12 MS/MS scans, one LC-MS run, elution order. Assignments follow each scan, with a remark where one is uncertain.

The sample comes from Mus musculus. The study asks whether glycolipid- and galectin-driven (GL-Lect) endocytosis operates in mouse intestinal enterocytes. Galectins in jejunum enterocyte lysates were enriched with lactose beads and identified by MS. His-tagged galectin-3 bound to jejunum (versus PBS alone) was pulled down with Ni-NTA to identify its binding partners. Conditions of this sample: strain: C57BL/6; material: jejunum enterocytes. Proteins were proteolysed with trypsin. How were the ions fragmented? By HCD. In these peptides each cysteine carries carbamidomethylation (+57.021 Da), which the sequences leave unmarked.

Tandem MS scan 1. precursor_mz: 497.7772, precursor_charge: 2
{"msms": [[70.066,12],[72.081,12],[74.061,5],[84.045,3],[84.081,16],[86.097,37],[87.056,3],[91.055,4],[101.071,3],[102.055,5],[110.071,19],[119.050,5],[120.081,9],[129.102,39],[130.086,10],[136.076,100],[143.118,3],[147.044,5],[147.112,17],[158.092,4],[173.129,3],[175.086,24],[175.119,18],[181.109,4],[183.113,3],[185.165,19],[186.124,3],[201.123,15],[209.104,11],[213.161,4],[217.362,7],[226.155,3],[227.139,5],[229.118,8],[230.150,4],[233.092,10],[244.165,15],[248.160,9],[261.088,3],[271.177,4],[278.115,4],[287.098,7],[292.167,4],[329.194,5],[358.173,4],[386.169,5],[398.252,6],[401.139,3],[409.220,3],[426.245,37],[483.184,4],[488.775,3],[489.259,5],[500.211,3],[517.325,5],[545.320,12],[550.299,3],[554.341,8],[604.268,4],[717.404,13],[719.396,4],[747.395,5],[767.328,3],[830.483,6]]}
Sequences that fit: not identified
Seems to contain ions of: YNGDNVIYKPPGR (3+), giving y1 175.119, b2 278.115, y3 329.194, y4 426.245, y5 554.341, y6 717.404, y7 830.483

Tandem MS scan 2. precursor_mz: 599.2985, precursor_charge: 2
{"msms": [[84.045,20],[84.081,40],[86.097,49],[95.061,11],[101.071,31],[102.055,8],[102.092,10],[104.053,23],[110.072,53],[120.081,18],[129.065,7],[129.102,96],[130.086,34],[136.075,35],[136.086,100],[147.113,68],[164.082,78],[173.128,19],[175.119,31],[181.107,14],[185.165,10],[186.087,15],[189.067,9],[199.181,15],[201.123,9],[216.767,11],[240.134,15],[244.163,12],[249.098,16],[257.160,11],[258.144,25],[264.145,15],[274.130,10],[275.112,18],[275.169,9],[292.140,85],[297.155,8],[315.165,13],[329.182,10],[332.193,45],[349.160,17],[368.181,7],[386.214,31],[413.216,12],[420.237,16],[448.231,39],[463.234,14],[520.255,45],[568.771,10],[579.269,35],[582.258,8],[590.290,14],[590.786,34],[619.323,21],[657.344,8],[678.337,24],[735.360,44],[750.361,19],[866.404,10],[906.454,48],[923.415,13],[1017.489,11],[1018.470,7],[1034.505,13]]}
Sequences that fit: no reliable match

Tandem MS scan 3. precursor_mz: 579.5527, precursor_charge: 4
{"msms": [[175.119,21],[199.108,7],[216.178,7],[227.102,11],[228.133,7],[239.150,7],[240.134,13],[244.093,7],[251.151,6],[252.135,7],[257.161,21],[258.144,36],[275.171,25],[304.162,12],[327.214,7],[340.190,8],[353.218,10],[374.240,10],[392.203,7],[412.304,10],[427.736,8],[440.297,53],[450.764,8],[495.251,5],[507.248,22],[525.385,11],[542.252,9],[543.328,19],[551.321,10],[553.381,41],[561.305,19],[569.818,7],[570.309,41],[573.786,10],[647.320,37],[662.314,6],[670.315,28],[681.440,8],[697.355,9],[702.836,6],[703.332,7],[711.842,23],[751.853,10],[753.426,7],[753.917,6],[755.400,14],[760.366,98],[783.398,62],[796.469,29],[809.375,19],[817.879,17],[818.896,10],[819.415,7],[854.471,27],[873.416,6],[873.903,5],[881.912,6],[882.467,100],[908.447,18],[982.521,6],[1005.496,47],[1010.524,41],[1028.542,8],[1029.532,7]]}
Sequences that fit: no peptide assigned
Seems to contain ions of: GPPVFTQEER (2+), giving y1 175.119, b3 252.135, y2 304.162, y5 662.314, y6 809.375, y7 908.447, y8 1005.496

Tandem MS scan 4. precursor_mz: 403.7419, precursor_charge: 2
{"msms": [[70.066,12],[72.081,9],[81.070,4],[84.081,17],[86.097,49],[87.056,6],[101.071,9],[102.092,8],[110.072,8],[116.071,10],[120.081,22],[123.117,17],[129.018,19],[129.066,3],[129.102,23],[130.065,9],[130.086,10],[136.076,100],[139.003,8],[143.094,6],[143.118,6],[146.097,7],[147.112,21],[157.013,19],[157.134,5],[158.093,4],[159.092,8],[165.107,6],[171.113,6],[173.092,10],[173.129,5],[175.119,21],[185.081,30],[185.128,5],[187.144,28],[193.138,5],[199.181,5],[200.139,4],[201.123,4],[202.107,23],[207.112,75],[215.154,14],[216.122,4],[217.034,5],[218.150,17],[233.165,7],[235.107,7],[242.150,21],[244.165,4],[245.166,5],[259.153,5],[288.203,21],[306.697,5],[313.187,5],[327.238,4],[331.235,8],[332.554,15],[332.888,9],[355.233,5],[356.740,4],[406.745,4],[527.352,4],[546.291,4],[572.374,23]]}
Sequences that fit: unidentified

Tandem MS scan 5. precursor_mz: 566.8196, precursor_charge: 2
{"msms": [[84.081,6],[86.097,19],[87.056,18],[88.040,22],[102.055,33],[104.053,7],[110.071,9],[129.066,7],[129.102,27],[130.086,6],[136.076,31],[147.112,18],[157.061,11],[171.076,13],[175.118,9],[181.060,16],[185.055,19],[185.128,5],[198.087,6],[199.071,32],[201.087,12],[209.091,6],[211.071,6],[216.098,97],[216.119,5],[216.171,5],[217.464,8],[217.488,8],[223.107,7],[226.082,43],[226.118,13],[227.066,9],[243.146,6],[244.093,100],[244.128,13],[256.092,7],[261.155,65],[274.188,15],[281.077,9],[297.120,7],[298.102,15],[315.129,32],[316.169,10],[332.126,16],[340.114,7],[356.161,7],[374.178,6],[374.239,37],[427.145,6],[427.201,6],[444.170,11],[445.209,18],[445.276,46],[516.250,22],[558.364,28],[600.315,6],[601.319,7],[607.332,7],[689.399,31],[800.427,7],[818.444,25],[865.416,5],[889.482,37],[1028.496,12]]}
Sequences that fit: none found
Seems to contain ions of: NEAEMLAINK (2+), giving y1 147.112, b2 244.093, y2 261.155, b3 315.129, y3 374.239, b4 444.170, y4 445.276, y5 558.364, y6 689.399, y7 818.444, y8 889.482

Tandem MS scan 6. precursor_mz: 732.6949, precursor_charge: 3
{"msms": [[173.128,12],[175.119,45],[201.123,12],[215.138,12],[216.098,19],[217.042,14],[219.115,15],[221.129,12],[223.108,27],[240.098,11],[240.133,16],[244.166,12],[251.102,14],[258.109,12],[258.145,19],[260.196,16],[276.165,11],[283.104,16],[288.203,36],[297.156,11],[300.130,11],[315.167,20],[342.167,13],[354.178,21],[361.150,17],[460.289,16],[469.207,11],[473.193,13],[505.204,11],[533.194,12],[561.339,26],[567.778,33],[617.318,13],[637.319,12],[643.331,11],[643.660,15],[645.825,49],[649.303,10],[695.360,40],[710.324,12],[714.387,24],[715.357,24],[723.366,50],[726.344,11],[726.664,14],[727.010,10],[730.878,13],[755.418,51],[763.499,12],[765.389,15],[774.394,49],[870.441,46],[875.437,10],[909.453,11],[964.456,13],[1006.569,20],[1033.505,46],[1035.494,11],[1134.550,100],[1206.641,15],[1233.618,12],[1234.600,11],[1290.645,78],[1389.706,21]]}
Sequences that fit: not identified

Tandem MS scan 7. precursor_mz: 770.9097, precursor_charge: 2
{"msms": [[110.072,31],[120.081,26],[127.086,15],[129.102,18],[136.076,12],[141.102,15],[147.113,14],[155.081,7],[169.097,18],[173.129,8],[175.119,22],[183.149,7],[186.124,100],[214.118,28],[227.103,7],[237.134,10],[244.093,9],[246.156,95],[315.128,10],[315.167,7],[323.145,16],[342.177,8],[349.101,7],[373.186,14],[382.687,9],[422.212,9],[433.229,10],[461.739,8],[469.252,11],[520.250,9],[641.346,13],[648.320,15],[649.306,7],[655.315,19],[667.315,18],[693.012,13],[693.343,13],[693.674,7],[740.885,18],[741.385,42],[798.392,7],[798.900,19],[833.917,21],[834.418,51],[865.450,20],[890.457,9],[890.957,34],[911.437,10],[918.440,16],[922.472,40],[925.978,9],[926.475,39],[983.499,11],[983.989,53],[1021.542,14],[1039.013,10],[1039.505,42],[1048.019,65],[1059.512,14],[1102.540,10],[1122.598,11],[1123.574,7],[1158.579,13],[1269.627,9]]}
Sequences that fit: not identified

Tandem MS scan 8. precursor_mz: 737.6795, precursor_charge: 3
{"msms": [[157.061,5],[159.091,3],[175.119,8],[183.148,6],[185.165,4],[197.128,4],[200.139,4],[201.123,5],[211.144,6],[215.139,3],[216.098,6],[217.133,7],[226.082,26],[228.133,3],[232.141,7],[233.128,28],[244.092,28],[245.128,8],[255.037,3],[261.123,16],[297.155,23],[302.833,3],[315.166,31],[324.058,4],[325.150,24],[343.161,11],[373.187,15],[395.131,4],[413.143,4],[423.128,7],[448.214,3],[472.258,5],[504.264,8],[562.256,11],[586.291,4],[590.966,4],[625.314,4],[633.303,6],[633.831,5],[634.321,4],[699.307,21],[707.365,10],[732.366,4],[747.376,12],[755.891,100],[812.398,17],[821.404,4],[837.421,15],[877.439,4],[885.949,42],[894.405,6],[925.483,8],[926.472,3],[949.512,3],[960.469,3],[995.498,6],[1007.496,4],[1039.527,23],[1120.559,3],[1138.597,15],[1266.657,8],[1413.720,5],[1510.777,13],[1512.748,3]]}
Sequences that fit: no peptide assigned

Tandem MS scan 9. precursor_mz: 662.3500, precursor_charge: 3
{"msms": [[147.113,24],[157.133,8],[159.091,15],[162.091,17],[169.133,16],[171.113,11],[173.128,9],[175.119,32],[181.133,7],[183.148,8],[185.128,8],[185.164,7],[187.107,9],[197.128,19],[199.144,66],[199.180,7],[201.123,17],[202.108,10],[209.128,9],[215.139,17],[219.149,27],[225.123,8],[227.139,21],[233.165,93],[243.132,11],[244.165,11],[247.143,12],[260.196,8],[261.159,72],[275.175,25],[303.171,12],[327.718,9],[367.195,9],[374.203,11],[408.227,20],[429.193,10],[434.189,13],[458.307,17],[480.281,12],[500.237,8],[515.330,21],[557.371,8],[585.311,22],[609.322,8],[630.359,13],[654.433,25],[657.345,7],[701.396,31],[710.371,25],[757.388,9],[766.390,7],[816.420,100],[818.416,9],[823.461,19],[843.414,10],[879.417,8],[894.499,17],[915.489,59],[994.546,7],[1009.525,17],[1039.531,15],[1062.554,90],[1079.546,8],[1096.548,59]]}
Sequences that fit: unassigned
Seems to contain ions of: FLFVDADQIVR (2+), giving y1 175.119, b2 261.159, b3 408.227, y4 515.330, y5 630.359, y6 701.396, y7 816.420, y8 915.489, y9 1062.554

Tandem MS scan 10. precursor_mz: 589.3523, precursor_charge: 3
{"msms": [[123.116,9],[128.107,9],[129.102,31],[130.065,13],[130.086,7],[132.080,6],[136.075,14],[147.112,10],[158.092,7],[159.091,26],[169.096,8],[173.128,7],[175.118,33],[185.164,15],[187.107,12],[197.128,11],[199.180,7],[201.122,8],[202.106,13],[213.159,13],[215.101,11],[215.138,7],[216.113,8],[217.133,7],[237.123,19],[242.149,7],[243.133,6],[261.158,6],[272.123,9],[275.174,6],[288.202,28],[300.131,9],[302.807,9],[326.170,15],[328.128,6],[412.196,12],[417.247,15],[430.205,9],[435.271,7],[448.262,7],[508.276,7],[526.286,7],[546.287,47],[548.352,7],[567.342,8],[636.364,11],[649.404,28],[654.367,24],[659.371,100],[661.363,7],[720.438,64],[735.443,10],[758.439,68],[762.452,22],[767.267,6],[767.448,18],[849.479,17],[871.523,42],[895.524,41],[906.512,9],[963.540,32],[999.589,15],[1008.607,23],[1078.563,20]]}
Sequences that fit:
#1 KLPVESIQIVLEELR | 99%
Modifications: none | Chemical formula: C80H140N20O24 | Calculated mass: 1765.0349 Da
Fragment annotation:
y1 175.118
y2 288.202
y3 417.247
y4 546.287
y5 659.371
y6 758.439
y7 871.523
y8 999.589
b5 567.342
b8 895.524
b8 2+ 448.262
b9 1008.607
y1-NH3 158.092
b5-H2O 2+ 275.174
b6-H2O 636.364
int. SI-CO 173.128
int. IV-CO 185.164
int. PV 197.128
int. SI 201.122
int. IV 213.159
int. LE-CO 215.138
int. IQ 242.149
int. LE 243.133
int. PVE 326.170
int. PVESI 526.286

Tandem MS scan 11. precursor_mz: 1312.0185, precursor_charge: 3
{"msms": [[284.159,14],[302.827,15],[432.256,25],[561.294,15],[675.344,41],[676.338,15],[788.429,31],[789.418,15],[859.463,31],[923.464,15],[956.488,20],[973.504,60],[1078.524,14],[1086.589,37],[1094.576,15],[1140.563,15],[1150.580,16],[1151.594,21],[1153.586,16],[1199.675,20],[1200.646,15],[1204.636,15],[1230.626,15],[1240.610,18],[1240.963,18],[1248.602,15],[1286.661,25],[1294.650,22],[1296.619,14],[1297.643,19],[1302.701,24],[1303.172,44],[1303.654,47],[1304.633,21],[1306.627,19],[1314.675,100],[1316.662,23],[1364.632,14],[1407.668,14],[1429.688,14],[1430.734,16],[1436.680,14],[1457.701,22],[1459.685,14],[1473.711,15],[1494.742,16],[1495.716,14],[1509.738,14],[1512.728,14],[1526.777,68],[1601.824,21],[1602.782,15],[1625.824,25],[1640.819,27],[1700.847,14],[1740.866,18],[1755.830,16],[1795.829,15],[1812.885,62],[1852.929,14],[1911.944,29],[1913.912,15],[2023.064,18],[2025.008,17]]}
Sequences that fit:
#1 STLLATIQEHGYPTINLGIVGDNPDDLLNALNEGISR | 90%
Modifications: none | Chemical formula: C171H277N47O59 | Calculated mass: 3933.0120 Da
Fragment annotation:
y4 432.256
y5 561.294
y6 675.344
y7 788.429
y8 859.463
y9 973.504
y10 1086.589
y11 1199.675
y14 1526.777
y15 1640.819
y16 1755.830
y17 1812.885
y18 1911.944
y18 2+ 956.488
y19 2025.008
b10 1094.576
b11 1151.594
b12 1314.675
b15 1625.824
b19 2023.064
b23 2+ 1204.636
y14-NH3 1509.738
y17-NH3 1795.829
b3-H2O 284.159
b12-NH3 1297.643
b14-H2O 1494.742
b14-NH3 1495.716

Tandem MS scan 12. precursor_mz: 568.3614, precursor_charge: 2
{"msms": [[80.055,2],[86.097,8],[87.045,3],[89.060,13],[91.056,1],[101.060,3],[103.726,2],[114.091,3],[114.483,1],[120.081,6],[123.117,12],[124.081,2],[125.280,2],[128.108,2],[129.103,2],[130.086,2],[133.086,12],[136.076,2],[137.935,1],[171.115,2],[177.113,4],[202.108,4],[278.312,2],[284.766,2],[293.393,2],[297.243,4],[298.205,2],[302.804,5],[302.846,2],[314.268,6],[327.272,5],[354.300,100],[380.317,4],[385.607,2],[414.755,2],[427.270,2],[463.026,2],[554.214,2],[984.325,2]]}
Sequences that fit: unassigned